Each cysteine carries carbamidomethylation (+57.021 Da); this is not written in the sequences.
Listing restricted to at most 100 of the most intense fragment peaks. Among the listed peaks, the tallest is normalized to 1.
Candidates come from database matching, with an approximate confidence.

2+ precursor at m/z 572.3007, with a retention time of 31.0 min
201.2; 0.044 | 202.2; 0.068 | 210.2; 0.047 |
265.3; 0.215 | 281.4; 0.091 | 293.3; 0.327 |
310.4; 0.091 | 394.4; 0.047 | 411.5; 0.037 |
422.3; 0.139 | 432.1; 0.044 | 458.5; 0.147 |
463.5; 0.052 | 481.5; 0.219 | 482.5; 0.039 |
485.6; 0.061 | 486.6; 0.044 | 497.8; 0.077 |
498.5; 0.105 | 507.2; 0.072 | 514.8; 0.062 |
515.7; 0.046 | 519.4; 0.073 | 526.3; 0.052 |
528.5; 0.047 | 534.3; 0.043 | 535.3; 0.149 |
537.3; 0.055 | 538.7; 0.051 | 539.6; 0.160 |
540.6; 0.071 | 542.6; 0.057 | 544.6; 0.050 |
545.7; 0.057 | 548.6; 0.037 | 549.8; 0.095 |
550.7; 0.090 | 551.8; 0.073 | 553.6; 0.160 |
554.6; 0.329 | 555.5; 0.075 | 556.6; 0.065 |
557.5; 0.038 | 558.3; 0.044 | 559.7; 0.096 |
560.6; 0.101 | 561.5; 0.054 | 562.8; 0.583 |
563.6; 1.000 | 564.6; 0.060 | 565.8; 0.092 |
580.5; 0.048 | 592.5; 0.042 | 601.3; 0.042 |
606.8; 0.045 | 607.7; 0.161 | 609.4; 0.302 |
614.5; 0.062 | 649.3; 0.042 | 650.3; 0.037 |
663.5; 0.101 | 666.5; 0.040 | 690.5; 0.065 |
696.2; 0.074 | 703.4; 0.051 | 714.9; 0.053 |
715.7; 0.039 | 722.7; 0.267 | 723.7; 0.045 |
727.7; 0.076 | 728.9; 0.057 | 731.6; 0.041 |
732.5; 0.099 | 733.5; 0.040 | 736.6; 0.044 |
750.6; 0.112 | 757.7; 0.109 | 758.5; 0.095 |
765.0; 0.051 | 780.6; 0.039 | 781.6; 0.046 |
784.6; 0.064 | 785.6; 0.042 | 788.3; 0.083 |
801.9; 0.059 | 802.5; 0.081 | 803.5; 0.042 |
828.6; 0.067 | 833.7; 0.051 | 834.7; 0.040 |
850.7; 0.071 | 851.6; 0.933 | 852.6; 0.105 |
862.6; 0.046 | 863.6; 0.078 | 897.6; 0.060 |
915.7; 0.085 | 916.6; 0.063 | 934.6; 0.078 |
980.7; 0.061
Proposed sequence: YEELQSLAGK[Label:13C(6)]
Confidence in the match: 0.99
PTMs: a heavy SILAC label on K10
Calculated mass: 1142.5915 Da
Precursor error: -4.1 ppm
Matched intensity: 44%
Bond coverage: 8 of 9
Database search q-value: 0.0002
Stretches of unproven order: G9-K10
Annotated peaks:
y2+ 210.2
y3+ 281.4
y4+ 394.4
y5+ 481.5
y6+ 609.4
y7+ 722.7
y8+ 851.6
y9+ 980.7
b2+ 293.3
b3+ 422.3
b4+ 535.3
b5+ 663.5
b6+ 750.6
b7+ 863.6
b8+ 934.6
y5-H2O+ 463.5
y6-NH3+ 592.5
y8-H2O+ 833.7
b6-H2O+ 732.5
a2+ 265.3
p-H2O++ 563.6
y5+ iso1 482.5
y7+ iso1 723.7
y8+ iso1 852.6

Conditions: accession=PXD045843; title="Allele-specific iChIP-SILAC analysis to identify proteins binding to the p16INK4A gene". The sample was sourced from Homo sapiens. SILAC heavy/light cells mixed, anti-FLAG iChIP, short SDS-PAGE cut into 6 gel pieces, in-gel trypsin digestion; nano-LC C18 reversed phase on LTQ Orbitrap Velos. Protein cleavage by trypsin. Precursors were fragmented using CID; instrument: LTQ Orbitrap Velos. Fragment tolerance: 0.5 m/z.